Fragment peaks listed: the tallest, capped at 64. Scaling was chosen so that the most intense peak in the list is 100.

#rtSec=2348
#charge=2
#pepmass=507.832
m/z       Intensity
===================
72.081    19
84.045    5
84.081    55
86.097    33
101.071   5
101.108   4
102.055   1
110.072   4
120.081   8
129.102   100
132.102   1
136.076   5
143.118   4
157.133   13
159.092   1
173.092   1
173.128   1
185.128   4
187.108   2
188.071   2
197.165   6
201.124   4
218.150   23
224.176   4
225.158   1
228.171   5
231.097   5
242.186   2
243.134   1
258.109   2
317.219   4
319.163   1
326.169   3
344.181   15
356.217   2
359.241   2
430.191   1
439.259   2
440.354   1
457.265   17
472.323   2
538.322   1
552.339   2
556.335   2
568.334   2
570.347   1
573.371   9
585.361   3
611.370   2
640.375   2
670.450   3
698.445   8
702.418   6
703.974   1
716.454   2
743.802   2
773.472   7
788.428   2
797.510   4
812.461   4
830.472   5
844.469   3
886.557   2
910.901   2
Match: KLTELLVKA
ID confidence: confident
Monoisotopic mass: 1013.6485 Da
Matched intensity: 50%
Bonds covered: 5 of 8
Observed mass: 1013.649 Da
Residues the ladder does not order: T3-L5, K8-A9
Marked peaks: V immonium 72.081, E-H2O immonium 84.045, K-NH3 immonium 84.081, L/I immonium 86.097, a1 101.108, E immonium 102.055, y2-NH3 201.124, y2 218.150, b2-H2O 224.176, b2-NH3 225.158, b2 242.186, y3 317.219, int. LTE-H2O 326.169, int. LTE 344.181, int. ELL 356.217, int. LTEL 457.265, b5-NH3 568.334, b5 585.361, a6 670.450, b6 698.445, y7 773.472, b7 797.510, y8 886.557

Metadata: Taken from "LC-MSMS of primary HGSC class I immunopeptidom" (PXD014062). In terms of species, the sample is from Homo sapiens. Conditions of this sample: material: ovarian tumor tissue; clinical group: high-grade serous ovarian carcinoma; extract: MHC class I immunoprecipitated peptides (W6/32). The peptides were not produced by a protease digestion step. For these measurements the instrument was Q Exactive HF.